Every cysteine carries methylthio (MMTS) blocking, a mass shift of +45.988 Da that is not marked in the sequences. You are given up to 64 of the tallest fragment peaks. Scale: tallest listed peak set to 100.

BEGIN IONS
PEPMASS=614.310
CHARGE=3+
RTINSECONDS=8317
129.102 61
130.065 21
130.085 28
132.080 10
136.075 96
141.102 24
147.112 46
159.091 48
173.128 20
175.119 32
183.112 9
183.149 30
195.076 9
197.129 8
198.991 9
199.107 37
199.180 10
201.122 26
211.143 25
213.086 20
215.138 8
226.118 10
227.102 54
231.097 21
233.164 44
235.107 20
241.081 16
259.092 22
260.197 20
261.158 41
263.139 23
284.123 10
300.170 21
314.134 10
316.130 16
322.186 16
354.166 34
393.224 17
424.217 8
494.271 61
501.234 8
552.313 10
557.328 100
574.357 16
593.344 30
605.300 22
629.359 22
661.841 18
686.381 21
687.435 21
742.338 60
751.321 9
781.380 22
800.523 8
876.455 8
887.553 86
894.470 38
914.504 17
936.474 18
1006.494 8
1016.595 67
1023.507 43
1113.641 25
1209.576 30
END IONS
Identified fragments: 147.11: y1, 261.16: y2, 424.22: y3, 552.31: y4, 781.38: y6, 894.47: y7, 1023.51: y8, 1209.58: y9, 605.30: y9^2, 661.84: y10^2, 259.09: b2, 129.10: y1-H2O, 130.09: y1-NH3, 876.46: y7-H2O, 1006.49: y8-NH3, 241.08: b2-H2O, 354.17: b3-H2O, 501.23: b4-H2O, 231.10: a2, 136.08: Imm-Y, 159.09: Imm-W
Putative peptide: EELFLWELNDKYNK
Match confidence: near certain, 99%
Matched intensity: 36% | Bonds covered: 10 of 13 | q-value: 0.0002 | From protein: tRNA (34-2'-O)-methyltransferase regulator RTT10 (RTT10, Q08924) | Position in protein: 732-745 | Organism: Saccharomyces cerevisiae | Residues whose order the peaks leave open: L3-F4, N9-D10

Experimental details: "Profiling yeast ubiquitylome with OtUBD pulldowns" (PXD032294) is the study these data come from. This sample is of Saccharomyces cerevisiae origin. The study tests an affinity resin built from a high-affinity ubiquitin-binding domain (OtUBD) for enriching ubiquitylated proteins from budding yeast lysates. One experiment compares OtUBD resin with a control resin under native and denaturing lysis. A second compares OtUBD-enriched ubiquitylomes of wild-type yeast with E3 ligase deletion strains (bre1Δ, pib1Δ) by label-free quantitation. Cleaved with trypsin. The experiment used Q Exactive as its mass spectrometer.